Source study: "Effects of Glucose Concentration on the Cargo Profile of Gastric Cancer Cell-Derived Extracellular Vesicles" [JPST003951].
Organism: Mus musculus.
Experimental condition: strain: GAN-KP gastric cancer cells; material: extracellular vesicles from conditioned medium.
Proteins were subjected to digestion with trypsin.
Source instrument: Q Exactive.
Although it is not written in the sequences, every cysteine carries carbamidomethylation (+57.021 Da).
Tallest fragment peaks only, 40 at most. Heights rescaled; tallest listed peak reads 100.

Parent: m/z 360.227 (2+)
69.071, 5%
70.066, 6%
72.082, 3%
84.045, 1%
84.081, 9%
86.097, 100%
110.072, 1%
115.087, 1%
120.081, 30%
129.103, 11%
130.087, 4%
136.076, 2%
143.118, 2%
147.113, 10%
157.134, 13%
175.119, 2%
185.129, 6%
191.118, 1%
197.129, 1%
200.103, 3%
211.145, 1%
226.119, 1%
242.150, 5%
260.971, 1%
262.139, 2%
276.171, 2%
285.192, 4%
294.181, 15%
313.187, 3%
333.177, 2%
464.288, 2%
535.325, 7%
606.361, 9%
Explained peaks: 147.113 -> y1+ +K; 294.181 -> y2+ +F; 464.288 -> y4+ +GI; 535.325 -> y5+ +A; 606.361 -> y6+ +A; 185.129 -> b2+ +IA; 313.187 -> b4+ +AG; 129.103 -> y1-H2O+; 130.087 -> y1-NH3+; 276.171 -> y2-H2O+; 157.134 -> a2+; 285.192 -> a4+; 200.103 -> int. AAG; 242.150 -> int. AGI; 84.081 -> K-NH3 immonium; 86.097 -> L/I immonium; 120.081 -> F immonium
Call: IAAGIFK
Estimated confidence: 99%
Other possibilities: none
Theoretical neutral mass: 718.4378 Da | Bond coverage: 6 of 6 | Organism: Mus musculus | Order not shown by the fragments: none